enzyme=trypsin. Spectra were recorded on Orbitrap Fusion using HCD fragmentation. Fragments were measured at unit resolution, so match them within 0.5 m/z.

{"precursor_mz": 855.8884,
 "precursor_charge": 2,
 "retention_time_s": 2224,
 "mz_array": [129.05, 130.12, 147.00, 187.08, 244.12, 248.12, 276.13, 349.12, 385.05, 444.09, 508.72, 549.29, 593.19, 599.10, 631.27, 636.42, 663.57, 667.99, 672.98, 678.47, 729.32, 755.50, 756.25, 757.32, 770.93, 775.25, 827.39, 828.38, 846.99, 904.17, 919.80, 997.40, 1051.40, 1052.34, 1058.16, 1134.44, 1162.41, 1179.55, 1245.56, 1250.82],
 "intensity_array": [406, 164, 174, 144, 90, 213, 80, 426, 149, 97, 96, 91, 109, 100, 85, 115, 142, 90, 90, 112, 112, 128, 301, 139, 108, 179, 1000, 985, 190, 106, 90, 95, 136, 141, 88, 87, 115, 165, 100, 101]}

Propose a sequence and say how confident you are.
[Gln->pyro-Glu]-QSGEFKDEEETVTTK, confident

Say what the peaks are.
{"y1-18": 129.05, "y1": 147.00, "y2": 248.12, "y3": 349.12, "b4": 385.05, "y5": 549.29, "y6": 678.47, "b7": 775.25, "precursor-18(2+)": 846.99, "b8": 904.17, "y9": 1051.40, "b10": 1162.41, "y10": 1179.55}

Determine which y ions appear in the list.
y1, y2, y3, y5, y6, y9 and y10.